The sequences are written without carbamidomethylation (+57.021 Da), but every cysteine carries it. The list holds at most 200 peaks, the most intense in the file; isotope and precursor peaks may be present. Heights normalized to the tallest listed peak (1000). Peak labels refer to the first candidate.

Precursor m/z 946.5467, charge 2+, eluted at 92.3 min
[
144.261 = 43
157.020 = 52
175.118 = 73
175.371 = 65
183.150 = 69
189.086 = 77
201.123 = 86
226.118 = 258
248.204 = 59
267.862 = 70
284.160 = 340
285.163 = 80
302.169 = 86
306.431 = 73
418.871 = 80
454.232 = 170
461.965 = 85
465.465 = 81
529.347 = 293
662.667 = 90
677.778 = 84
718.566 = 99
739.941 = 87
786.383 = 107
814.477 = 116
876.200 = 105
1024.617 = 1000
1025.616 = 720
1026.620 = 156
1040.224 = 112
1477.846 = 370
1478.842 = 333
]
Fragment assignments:
175.118,y1 +R
529.347,y4 +LLQ
814.477,y7 +GID
1024.617,y9 +PL
1477.846,y13
189.086,b2 +ST
302.169,b3 +I
284.160,b3-H2O
226.118,int. PQ
454.232,int. PQID
285.163,b3-H2O iso1
1025.616,y9 iso1
1026.620,y9 iso2
1478.842,y13 iso1
Call: STILPQIDPLGIDLLQR (prob. 90%)
Modifications: none
Molecular formula: C85H146N22O26
Calculated mass: 1891.0779 Da
Intensity explained: 74%
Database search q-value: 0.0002
Protein: Negative regulator of the PHO system (MMYC01_209055, A0A175VT31)
Location: 443-459
Taxon: Madurella mycetomatis
Cleavage: one end was not made by the enzyme
Residues the ladder does not order: S1-T2, P5-D8, P9-L10, G11-D13, L14-Q16

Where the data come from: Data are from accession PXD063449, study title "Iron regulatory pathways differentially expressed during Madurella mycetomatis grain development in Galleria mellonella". The analysed material came from Madurella mycetomatis. Madurella mycetomatis grain formation was studied in a Galleria mellonella larval infection model by transcriptomics. The peptides come from proteins digested with trypsin. Peptides were fragmented with HCD and the spectra were recorded on Q Exactive.